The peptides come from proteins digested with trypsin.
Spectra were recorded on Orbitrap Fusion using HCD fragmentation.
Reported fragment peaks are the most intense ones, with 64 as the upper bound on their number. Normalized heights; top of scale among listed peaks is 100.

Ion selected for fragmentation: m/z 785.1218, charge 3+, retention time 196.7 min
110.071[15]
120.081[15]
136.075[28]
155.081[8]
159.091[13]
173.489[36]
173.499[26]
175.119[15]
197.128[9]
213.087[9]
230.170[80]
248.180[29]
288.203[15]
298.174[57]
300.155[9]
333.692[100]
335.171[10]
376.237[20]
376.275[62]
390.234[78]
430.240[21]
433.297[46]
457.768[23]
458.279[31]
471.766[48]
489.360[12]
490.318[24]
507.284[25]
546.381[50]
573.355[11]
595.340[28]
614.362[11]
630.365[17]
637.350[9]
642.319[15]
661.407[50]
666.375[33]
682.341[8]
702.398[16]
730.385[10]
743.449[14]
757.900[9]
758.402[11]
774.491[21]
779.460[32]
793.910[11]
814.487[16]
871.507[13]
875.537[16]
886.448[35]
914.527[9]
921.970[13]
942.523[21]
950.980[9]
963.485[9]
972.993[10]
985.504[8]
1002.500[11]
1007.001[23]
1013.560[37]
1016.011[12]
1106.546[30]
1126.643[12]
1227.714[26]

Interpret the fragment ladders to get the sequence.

The precursor ion (m/z 785.1218, charge 3+) has a neutral mass of 2352.344 Da.

The y series is read from the C-terminus and starts from water plus a proton (19.018):
y1 376.275: +357.257 = K(+229.16)
y2 433.297: +57.022 = G
y3 546.381: +113.084 = L/I
y4 661.407: +115.026 = D
y5 774.491: +113.084 = L/I
y6 875.537: +101.046 = T
y(n) 1227.714: +352.177 = an unassigned stretch
The last y ion falls 1125.64 short of MH+, which corresponds to an unassigned stretch

The b-ion series, read from the N-terminus, with a start of 1.007 (one proton):
b2 458.279: +457.272 = a gap that could be D + L/I, or E + V, or M + P, after taking off the terminal +229.16
b3 595.340: +137.061 = H
b4 666.375: +71.035 = A
b5 779.460: +113.085 = L/I
b6 942.523: +163.063 = Y
b7 1013.560: +71.037 = A
b8 1126.643: +113.083 = L/I

The steps fix (457.272 Da)HALYAL(352.177 Da)TLDLGK[TMT6plex], where a mass stands for residues that they leave open. I and L are not distinguished.

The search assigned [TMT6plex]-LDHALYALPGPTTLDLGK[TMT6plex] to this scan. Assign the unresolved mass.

The gap of 457.272 is [TMT6plex]-LD, calculated 457.274.
The gap of 352.177 is PGPT, calculated 352.175.
Its calculated mass is 2352.346 Da, and the precursor gives 2352.344.

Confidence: 99%
What each peak is: 110.07 (imm(H)); 136.08 (imm(Y)); 155.08 (PG internal); 230.17 (intact tag); 298.17 (b3^2); 300.16 (PTT internal); 333.69 (b4^2); 376.28 (y1); 390.23 (b5^2); 433.30 (y2); 458.28 (b2); 471.77 (b6^2); 507.28 (b7^2); 546.38 (y3); 595.34 (b3); 614.36 (y10^2); 661.41 (y4); 666.38 (b4); 774.49 (y5); 779.46 (b5); 871.51 (y15-NH3^2); 875.54 (y6); 914.53 (a6); 942.52 (b6); 1013.56 (b7); 1126.64 (b8); 1227.71 (y10)